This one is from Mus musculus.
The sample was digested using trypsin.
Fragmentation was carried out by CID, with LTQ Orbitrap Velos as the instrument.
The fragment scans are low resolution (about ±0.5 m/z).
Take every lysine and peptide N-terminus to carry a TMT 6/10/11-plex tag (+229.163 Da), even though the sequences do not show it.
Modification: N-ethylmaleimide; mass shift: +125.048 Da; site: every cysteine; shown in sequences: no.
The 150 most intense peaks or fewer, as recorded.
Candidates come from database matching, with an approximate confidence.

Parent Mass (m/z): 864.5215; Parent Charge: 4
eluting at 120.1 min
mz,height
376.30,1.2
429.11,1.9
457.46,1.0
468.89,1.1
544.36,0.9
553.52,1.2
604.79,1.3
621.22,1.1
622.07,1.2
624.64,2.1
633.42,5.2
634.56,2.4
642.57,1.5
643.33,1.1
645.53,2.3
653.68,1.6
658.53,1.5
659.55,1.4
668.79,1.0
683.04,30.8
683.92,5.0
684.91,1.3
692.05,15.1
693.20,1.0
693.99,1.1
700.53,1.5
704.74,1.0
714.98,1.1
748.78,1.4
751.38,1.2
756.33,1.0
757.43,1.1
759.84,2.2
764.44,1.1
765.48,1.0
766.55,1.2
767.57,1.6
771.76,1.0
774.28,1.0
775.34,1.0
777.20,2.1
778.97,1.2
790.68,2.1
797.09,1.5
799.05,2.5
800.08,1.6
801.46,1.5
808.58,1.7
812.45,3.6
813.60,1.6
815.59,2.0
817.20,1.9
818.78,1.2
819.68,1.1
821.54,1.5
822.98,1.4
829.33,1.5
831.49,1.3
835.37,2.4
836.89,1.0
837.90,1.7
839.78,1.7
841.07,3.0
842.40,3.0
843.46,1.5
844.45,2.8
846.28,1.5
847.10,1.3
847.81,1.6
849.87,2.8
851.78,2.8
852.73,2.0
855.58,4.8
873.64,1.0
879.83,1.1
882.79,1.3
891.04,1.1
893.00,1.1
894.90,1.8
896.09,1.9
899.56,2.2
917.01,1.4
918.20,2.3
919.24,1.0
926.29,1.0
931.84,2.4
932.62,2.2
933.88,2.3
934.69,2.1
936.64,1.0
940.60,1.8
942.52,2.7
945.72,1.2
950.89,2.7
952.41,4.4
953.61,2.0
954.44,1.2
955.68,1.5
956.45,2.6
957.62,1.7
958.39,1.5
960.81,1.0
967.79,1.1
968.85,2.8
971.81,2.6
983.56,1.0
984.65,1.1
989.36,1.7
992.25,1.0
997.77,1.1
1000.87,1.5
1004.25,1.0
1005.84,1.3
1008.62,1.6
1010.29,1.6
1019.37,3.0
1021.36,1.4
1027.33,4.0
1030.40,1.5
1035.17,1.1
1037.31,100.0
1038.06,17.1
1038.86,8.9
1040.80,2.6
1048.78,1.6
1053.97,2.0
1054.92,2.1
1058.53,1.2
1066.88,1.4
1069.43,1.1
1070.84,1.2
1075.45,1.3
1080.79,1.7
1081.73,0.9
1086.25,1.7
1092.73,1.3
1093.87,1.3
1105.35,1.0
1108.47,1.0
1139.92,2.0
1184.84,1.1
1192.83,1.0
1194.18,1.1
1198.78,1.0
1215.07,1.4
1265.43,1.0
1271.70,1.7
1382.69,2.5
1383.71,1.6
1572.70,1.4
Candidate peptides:
* NLLEISGPETVPLPNVPSVALPSKPAK, probability 0.90
Molecular formula: C150[13C]12H271N34[15N]3O44 | Calculated monoisotopic mass: 3454.0419 Da | Explained intensity: 39% | Backbone bonds with an ion: 4 of 26 | Organism: Mus musculus | Precursor neutral mass: 3454.057 Da
Interpreted peaks:
y16^2	1037.31
b5	812.45
b6 +S	899.56
b7 +G	956.45
b11	1382.69
b11-18^2	683.04
y16^3 or b11^2	692.05
b5 M+1	813.60
b7 M+1	957.62
b11 M+1	1383.71